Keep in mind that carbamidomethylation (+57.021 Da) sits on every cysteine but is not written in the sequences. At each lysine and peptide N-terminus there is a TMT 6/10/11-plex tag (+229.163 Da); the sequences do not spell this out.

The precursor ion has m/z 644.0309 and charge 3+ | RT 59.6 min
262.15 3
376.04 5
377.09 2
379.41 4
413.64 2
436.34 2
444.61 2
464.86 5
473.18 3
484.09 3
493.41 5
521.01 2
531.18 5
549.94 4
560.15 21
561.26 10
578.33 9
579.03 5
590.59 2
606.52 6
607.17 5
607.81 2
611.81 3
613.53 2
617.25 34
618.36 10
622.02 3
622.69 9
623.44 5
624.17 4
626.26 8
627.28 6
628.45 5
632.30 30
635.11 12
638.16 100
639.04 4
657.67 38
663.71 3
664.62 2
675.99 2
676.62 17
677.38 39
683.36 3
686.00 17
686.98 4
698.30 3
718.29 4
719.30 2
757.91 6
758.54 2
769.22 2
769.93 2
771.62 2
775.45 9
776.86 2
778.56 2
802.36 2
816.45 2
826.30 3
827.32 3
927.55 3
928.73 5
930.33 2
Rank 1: VAAGVAGATGGGGGTGPSK (high, 99%)
Modified residues: only the fixed ones; Molecular formula: C76[13C]8H142N22[15N]2O27; Monoisotopic mass: 1929.0685 Da; Precursor error: +1.2 ppm; Share of listed intensity explained: 55%; Bond coverage: 8 of 18; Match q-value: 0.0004; From protein: Chromobox protein homolog 6 (Cbx6, Q9DBY5); Position in protein: 396-414; Species: Mus musculus; Measured neutral mass: 1929.071 Da; Residues whose order the peaks leave open: V1-A6, G7-A8, P17-S18
Identified fragments: 376.04 y1; 560.15 y3; 561.26 y3 isotope; 578.33 b13++; 617.25 y4; 618.36 y4 isotope; 638.16 precursor-H2O+++; 657.67 b15++; 676.62 b16-H2O++; 686.00 b16++; 698.30 b6; 718.29 y5; 719.30 y5 isotope; 775.45 y6; 826.30 b8; 927.55 b9

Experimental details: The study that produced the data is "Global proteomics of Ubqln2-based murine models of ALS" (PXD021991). The study's record names Homo sapiens and Mus musculus. Sample conditions: material: hippocampus; tmt channels: Ubqln2 knockout and wild type littermates mixed; method: TMT10-plex SPS-MS3, Orbitrap Fusion; fraction: 9. The sample was digested using trypsin. Dissociation method: CID. The fragment scans are low resolution (about ±0.5 m/z).